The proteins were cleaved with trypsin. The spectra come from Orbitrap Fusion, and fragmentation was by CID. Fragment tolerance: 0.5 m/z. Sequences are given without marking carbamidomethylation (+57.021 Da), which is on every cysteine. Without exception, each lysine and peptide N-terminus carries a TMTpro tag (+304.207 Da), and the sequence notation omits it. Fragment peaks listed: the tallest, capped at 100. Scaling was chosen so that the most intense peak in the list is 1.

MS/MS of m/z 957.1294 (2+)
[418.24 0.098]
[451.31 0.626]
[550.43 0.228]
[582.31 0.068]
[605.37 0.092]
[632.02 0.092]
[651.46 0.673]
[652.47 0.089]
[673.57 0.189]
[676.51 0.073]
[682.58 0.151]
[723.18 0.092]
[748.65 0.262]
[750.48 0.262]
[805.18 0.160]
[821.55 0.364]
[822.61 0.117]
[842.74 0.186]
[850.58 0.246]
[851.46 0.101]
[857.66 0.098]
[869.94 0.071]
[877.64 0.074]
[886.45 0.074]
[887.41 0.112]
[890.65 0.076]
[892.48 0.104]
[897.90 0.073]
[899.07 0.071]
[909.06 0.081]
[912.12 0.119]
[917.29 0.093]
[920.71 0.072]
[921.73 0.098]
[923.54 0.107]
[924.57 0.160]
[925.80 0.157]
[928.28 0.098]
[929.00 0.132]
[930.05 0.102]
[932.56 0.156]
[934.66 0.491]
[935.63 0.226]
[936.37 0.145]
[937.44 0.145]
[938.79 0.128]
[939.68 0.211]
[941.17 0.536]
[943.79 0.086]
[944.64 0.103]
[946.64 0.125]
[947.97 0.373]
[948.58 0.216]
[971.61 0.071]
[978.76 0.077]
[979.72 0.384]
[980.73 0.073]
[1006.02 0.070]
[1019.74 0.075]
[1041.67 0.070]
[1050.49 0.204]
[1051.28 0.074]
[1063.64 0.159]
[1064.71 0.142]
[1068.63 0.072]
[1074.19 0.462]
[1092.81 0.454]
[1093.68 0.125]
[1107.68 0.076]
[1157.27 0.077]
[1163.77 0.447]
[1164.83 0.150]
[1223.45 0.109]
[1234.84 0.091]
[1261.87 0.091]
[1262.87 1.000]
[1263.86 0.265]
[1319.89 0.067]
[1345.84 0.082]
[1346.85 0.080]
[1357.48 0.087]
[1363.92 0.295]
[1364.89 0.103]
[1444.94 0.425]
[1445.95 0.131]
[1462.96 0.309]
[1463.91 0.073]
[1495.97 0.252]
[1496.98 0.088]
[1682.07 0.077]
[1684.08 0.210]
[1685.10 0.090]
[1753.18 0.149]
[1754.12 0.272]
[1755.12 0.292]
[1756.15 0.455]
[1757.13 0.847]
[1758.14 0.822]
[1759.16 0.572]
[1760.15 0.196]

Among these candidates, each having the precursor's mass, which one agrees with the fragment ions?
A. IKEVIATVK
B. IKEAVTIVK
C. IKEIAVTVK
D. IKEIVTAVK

Option C. The counts of b and y ions that match are 15 for A, 13 for B, 20 for C and 14 for D.

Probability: 99%
Fragment annotation: b1+ = 418.24, y1+ = 451.31, y2+ = 550.43, b5++ = 582.31, y3+ = 651.46, y3+ M+1 = 652.47, b7++ = 682.58, y8++ = 748.65, y4+ = 750.48, y5+ = 821.55, b2+ = 850.58, b2+ M+1 = 851.46, y6+ = 934.66, y6+ M+1 = 935.63, prec-H2O++ = 947.97, b3+ = 979.72, b3+ M+1 = 980.73, y7+ = 1063.64, b4+ = 1092.81, b4+ M+1 = 1093.68, b5+ = 1163.77, b5+ M+1 = 1164.83, a6+ = 1234.84, b6+ = 1262.87, b6+ M+1 = 1263.86, b7-H2O+ = 1345.84, b7+ = 1363.92, b7+ M+1 = 1364.89, b8-H2O+ = 1444.94, b8+ = 1462.96, b8+ M+1 = 1463.91, y8+ = 1495.97, y8+ M+1 = 1496.98